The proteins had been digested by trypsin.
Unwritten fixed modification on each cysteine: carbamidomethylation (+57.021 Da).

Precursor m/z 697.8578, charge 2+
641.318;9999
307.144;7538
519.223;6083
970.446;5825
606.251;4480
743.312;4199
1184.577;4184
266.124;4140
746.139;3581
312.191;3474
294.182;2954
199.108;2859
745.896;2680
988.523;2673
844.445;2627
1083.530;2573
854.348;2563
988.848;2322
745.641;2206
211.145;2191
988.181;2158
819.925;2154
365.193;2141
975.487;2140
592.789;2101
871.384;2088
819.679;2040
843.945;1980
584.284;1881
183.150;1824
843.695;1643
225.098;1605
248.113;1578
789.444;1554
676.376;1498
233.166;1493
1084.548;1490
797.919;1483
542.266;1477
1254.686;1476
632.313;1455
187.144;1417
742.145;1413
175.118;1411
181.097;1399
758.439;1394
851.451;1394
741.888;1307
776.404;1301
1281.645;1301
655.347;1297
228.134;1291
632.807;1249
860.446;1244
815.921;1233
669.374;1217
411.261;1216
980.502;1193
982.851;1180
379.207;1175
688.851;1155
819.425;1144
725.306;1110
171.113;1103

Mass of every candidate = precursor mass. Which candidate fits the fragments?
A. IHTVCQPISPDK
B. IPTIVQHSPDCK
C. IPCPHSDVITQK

The answer is B, IPTIVQHSPDCK.

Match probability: 99%
Fragment matches: int PT-28 (171.11), int PT-18 (181.10), a2 (183.15), int PT (199.11), b2 (211.15), int HS (225.10), int VQ (228.13), int QH (266.12), b3-18 (294.18), y2 (307.14), b3 (312.19), int VQH (365.19), int PTIV (411.26), y4 (519.22), y9^2 (542.27), y10-17^2 (584.28), y10^2 (592.79), y5 (606.25), y11-18^2 (632.31), y11-17^2 (632.81), y11^2 (641.32), int PTIVQH (676.38), parent-18^2 (688.85), y6-18 (725.31), y6 (743.31), y7-17 (854.35), y7 (871.38), y8 (970.45), y9 (1083.53), y10 (1184.58), y11 (1281.65)